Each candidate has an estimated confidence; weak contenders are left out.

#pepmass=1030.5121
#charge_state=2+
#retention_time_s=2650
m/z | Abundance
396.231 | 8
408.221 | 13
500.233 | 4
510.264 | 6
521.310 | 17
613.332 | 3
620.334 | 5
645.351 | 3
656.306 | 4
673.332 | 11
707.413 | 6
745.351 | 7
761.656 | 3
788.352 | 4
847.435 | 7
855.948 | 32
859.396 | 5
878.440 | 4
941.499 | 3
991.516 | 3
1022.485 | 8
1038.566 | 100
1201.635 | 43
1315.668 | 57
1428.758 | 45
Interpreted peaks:
y4: 408.22
y5 +L: 521.31
y7 +SV: 707.41
y9 +SF: 941.50
y10 +P: 1038.57
y11 +Y: 1201.64
y12 +N: 1315.67
y13 +L: 1428.76
y16(2+) +PGQ: 855.95
b7: 745.35
b8 +N: 859.40
y16-NH3(2+): 847.44
int PGQLN: 510.26
int PGQLNY: 673.33
Interpretation: FSDPGQLNYPSFSVLFGGK - firm
Error: +2.2 ppm
Backbone bonds with an ion: 9 of 18
Residues the ladder does not order: F1-D3, P4-Q6, S11-F12, S13-V14, F16-K19

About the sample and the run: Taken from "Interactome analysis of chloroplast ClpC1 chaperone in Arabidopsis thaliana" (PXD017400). Taxon: Arabidopsis thaliana. Experimental condition: material: rosette leaf, StrepTactin affinity eluate. Cleavage enzyme: trypsin. Mass spectrometer: Q Exactive.